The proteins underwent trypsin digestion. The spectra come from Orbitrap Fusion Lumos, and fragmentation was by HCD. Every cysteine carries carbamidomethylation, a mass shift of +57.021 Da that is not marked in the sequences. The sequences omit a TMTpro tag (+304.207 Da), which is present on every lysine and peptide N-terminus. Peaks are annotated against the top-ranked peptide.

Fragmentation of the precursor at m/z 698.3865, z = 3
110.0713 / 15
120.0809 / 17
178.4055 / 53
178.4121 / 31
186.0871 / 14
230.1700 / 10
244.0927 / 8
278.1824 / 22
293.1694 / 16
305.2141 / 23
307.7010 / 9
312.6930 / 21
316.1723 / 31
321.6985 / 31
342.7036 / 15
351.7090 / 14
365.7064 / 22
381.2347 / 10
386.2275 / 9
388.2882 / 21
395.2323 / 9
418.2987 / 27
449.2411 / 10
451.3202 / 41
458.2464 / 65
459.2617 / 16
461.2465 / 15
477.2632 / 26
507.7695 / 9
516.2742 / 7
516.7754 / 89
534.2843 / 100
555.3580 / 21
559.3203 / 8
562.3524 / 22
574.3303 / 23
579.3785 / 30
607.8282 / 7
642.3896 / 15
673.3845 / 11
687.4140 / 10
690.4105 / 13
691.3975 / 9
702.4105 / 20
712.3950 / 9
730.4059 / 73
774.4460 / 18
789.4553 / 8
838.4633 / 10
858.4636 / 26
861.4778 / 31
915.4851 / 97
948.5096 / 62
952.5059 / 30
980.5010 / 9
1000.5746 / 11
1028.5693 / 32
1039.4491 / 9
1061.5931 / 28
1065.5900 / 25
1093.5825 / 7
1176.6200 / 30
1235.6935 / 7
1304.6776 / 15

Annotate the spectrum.
mz,ion
461.2465,y4
574.3303,y5 +L
687.4140,y6 +I
774.4460,y7 +S
861.4778,y8 +S
948.5096,y9 +S
1061.5931,y10 +L
1176.6200,y11 +D
1304.6776,y12 +Q
418.2987,b1 +I
555.3580,b2 +H
278.1824,b2++
642.3896,b3 +S
321.6985,b3++
789.4553,b4 +F
395.2323,b4++
459.2617,b5++ +Q
516.7754,b6++ +D
312.6930,b3-H2O++
386.2275,b4-H2O++
507.7695,b6-H2O++
607.8282,b8-H2O++
110.0713,immonium H
120.0809,immonium F
305.2141,tag ion

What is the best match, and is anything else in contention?
IHSFQDLSSSILAQSR (confidence 0.90)

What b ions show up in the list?
b1, b2, b3, b4, b5 and b6.

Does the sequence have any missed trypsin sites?
Zero.

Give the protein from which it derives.
Perilipin-3 (PLIN3, O60664), residues 376 to 391.